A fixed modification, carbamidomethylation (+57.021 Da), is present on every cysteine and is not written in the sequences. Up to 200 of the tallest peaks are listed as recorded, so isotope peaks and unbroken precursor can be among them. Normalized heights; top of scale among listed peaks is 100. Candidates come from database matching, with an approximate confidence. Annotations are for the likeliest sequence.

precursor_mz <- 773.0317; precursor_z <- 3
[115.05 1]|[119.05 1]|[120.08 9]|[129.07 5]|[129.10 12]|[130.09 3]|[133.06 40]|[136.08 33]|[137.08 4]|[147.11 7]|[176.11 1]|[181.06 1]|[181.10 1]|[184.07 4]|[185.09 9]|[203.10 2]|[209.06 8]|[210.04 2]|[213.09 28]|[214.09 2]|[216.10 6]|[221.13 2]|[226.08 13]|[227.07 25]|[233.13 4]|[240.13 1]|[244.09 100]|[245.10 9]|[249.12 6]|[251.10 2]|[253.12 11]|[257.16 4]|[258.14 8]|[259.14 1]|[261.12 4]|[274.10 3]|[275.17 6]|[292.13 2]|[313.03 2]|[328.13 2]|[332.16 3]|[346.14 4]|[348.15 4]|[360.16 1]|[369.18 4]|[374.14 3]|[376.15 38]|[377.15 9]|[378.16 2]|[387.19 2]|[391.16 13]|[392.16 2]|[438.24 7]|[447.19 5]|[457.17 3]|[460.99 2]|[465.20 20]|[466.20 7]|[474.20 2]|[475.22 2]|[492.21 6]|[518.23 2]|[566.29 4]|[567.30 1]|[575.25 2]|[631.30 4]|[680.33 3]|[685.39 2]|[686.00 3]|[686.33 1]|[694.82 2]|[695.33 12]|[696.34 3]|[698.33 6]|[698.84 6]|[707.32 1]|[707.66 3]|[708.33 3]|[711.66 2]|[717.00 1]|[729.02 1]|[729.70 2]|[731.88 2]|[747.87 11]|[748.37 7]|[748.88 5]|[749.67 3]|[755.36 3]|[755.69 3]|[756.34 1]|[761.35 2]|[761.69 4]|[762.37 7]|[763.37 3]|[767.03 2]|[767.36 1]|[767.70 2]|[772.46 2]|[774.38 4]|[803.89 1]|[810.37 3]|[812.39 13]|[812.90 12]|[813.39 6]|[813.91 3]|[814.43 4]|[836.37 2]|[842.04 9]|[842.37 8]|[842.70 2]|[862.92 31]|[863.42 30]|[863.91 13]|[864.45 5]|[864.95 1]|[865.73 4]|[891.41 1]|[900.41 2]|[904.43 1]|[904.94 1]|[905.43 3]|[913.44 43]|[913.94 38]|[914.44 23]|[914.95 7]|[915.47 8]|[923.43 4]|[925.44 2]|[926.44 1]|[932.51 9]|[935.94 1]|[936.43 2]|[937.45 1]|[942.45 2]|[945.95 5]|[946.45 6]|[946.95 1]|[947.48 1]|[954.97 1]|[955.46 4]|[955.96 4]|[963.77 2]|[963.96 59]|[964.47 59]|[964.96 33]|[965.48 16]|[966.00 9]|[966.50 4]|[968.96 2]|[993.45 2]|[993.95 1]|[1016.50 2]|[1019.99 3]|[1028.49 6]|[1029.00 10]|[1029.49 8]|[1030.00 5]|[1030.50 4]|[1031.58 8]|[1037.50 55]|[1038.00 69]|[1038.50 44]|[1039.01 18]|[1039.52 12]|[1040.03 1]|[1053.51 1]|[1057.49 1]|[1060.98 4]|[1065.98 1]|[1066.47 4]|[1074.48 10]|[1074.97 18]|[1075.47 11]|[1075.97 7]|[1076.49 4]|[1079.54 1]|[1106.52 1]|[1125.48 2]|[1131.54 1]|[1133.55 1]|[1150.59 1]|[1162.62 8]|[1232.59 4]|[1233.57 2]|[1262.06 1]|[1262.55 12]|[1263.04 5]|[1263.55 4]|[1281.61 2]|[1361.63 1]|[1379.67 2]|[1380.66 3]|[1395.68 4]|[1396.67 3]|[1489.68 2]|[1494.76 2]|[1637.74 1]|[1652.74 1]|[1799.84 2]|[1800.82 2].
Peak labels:
y1 +K: 147.11
y8: 1079.54
y9 +A: 1150.59
y11 +NM: 1395.68
y11++: 698.33
y12 +V: 1494.76
y12++: 747.87
y13++ +E: 812.39
y14++ +T: 862.92
y15++ +T: 913.44
y16++ +T: 963.96
y17++ +F: 1037.50
b2 +DQ: 244.09
b3 +F: 391.16
b4 +T: 492.21
y1-H2O: 129.10
y1-NH3: 130.09
y9-NH3: 1133.55
y13-NH3++: 803.89
y15-H2O++: 904.43
y16-H2O++: 954.97
y16-NH3++: 955.46
y17-H2O++: 1028.49
y17-NH3++: 1029.00
b2-H2O: 226.08
b2-NH3: 227.07
b3-NH3: 374.14
b4-H2O: 474.20
b5-H2O: 575.25
a2: 216.10
prec-H2O+++: 767.03
int TT-H2O: 185.09
int TT: 203.10
int FT-CO: 221.13
int FT: 249.12
immonium F: 120.08
immonium Y: 136.08
immonium Y M+1: 137.08
b2 M+1: 245.10
b3 M+1: 392.16
y12++ M+1: 748.37
y12++ M+2: 748.88
prec-H2O+++ M+1: 767.36
prec-H2O+++ M+2: 767.70
y13++ M+1: 812.90
y13++ M+2: 813.39
y14++ M+1: 863.42
y14++ M+2: 863.91
y15-H2O++ M+1: 904.94
y15++ M+1: 913.94
y15++ M+2: 914.44
y15++ M+3: 914.95
y16-NH3++ M+1: 955.96
y16++ M+1: 964.47
y16++ M+2: 964.96
y17-NH3++ M+1: 1029.49
y17-NH3++ M+2: 1030.00
y17-NH3++ M+3: 1030.50
y17++ M+1: 1038.00
y17++ M+2: 1038.50
y17++ M+3: 1039.01
Peptide call: DQFTTTEVNMARVYNWDVK [0.90]
PTMs: none | Theoretical neutral mass: 2316.0845 Da | Precursor mass error: -4.8 ppm | Matched intensity: 60% | Protein's organism: Homo sapiens

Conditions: Organism(s): Homo sapiens. Enzyme: trypsin. Note that fragmentation was by HCD.